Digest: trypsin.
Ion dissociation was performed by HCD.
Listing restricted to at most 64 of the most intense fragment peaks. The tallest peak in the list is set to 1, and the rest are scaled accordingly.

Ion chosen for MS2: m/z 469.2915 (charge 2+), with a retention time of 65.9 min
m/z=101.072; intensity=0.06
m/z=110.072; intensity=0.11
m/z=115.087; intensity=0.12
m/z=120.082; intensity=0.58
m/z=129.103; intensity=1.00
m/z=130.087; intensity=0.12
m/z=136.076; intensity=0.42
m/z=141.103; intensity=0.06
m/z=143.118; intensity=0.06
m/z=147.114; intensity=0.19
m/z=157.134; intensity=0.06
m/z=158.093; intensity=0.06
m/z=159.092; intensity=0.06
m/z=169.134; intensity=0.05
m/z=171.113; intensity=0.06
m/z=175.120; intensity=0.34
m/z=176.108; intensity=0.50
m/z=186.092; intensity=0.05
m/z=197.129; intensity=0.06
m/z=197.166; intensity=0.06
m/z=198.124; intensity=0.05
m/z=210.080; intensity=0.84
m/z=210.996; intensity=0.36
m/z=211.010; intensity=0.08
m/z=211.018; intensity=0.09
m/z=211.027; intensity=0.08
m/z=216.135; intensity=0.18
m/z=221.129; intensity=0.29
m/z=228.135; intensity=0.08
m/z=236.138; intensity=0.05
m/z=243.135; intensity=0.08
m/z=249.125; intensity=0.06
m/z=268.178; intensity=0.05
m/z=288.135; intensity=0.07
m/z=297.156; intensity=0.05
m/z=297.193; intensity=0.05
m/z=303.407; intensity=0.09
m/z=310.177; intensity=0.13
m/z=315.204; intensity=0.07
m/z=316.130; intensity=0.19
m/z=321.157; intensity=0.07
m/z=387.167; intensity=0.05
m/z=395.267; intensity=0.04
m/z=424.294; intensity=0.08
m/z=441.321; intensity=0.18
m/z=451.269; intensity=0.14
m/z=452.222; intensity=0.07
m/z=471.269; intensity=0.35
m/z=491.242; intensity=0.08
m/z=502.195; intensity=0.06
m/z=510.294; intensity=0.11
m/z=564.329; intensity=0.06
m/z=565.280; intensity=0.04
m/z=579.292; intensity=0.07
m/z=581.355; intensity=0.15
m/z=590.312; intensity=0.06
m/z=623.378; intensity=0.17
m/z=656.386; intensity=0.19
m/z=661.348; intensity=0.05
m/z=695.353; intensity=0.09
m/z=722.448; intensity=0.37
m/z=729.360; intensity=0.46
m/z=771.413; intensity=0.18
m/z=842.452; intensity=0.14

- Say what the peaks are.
  147.114 = y1; 310.177 = y2; 510.294 = y4; 623.378 = y5; 722.448 = y6; 216.135 = b2; 315.204 = b3; 129.103 = y1-H2O; 130.087 = y1-NH3; 198.124 = b2-H2O; 297.193 = b3-H2O; 136.076 = imm. Y

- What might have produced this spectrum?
  SKVISLYK (prob. 0.98)

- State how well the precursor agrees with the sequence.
  The computed m/z is 469.2895; the error is therefore +4.3 ppm.

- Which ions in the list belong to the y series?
  y1, y2, y4, y5 and y6.

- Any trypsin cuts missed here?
  It contains 1, located after K2.